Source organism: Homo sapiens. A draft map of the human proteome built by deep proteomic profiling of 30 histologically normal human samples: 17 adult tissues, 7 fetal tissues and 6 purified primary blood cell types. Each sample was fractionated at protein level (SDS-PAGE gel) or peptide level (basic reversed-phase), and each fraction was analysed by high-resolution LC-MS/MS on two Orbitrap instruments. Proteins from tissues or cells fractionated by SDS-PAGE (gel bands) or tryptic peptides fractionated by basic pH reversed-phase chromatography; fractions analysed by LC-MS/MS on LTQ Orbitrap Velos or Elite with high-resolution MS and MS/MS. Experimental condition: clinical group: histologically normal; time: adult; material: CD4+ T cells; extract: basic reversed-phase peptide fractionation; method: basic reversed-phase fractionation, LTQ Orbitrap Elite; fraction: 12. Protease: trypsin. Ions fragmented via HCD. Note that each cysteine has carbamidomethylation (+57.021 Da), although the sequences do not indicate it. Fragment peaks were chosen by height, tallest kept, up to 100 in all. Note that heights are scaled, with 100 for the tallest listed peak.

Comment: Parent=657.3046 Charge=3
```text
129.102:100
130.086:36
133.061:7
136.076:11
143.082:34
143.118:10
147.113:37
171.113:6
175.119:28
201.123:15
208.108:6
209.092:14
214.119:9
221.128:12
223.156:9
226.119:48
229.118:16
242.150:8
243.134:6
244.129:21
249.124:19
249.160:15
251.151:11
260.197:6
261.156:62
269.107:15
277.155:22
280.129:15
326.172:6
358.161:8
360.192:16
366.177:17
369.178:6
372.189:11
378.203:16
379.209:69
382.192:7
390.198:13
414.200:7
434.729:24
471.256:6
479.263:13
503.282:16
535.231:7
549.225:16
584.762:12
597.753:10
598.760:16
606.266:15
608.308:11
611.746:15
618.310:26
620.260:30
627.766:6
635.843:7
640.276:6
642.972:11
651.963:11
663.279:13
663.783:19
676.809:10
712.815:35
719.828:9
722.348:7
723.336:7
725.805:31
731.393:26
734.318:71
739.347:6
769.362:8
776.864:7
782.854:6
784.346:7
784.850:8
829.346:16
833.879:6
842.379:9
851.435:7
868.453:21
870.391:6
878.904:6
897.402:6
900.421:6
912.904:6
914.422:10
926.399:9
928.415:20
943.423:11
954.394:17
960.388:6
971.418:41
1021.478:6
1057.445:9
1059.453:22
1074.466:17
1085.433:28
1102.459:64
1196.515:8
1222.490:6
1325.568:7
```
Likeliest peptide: (+43.01)-VANDRDQEMHIDLENK (very strong, 99%)
Modifications: carbamylation on the N-terminus
Monoisotopic mass: 1968.8960 Da
Bond coverage: 11 of 15
Protein: Pre-mRNA-splicing factor CWC22 homolog (CWC22, Q9HCG8)
Location: 800-815
Protein's organism: Homo sapiens
Measured neutral mass: 1968.892 Da
What each peak is: 129.102 -> y1-H2O+, 130.086 -> y1-NH3+, 143.082 -> b1+, 147.113 -> y1+, 201.123 -> internal-ID-CO, 214.119 -> b2+, 223.156 -> internal-HI-CO, 229.118 -> internal-ID, 243.134 -> internal-LE, 244.129 -> y2-NH3+, 251.151 -> internal-HI, 261.156 -> y2+, 269.107 -> internal-MH, 358.161 -> internal-DLE, 366.177 -> internal-HID, 372.189 -> y3-H2O+, 382.192 -> internal-MHI, 390.198 -> y3+, 434.729 -> y7++, 479.263 -> internal-HIDL, 503.282 -> y4+, 611.746 -> b10-NH3++, 618.310 -> y5+, 620.260 -> b10++, 676.809 -> b11++, 725.805 -> b12-NH3++, 731.393 -> y6+, 734.318 -> b12++, 842.379 -> b7+, 851.435 -> y7-NH3+, 868.453 -> y7+, 870.391 -> y14-NH3++, 878.904 -> y14++, 914.422 -> y15++, 943.423 -> a8+, 954.394 -> b8-NH3+, 971.418 -> b8+, 1074.466 -> a9+, 1085.433 -> b9-NH3+, 1102.459 -> b9+, 1222.490 -> b10-NH3+